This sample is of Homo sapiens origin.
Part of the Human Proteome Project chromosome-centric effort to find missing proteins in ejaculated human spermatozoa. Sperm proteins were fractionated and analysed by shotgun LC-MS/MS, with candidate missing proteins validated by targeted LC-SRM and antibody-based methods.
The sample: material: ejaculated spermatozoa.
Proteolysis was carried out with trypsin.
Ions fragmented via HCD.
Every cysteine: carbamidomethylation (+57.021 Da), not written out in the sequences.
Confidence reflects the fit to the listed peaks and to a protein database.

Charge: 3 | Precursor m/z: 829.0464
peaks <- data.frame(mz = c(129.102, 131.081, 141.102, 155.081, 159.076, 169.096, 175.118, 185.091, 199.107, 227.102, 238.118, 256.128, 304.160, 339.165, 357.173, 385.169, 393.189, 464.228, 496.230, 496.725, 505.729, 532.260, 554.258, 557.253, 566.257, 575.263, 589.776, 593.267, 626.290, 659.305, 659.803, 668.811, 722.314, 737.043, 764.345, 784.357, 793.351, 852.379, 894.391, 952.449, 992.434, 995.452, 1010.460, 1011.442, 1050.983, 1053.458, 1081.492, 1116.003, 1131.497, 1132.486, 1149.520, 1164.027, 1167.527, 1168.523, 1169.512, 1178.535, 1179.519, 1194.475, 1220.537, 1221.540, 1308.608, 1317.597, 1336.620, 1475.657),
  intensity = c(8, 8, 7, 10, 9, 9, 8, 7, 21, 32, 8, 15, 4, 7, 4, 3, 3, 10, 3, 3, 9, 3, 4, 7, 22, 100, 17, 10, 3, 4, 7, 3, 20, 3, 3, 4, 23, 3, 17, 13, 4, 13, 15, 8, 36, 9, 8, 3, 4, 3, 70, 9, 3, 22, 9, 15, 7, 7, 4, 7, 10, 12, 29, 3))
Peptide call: ASPEPQREN(deam)ASPAPGTTAEEAMSR
Probability correct: 0.80
Close rivals: ASPEPQ(deam)RENASPAPGTTAEEAMSR [0.20]
Protein: Large proline-rich protein BAG6 (BAG6, P46379) | Position in protein: 963-986 | Precursor neutral mass: 2484.117 Da
Labelled peaks, taking the likeliest candidate: 131.081 a2, 141.102 internal PA-CO, 155.081 internal PG, 159.076 b2, 169.096 internal PA, 175.118 y1, 185.091 internal SP, 199.107 internal PE-CO, 227.102 internal PE, 238.118 b3-H2O, 256.128 b3, 357.173 a4, 385.169 b4, 393.189 y3, 464.228 y4, 496.725 b9-H2O(2+), 505.729 b9(2+), 557.253 internal PGTTAE, 566.257 y11-H2O(2+), 575.263 y11(2+), 593.267 y5, 626.290 internal PQREN(deam), 659.305 y13(2+), 659.803 b13-H2O(2+), 668.811 b13(2+), 722.314 y6, 793.351 y7, 894.391 y8, 992.434 b9-H2O, 995.452 y9, 1010.460 b9, 1011.442 b20(2+), 1050.983 y20(2+), 1081.492 b10, 1131.497 y11-H2O, 1132.486 y11-NH3, 1149.520 y11, 1164.027 y22(2+), 1168.523 b11, 1220.537 y12, 1308.608 a13, 1317.597 y13, 1336.620 b13, 1475.657 y15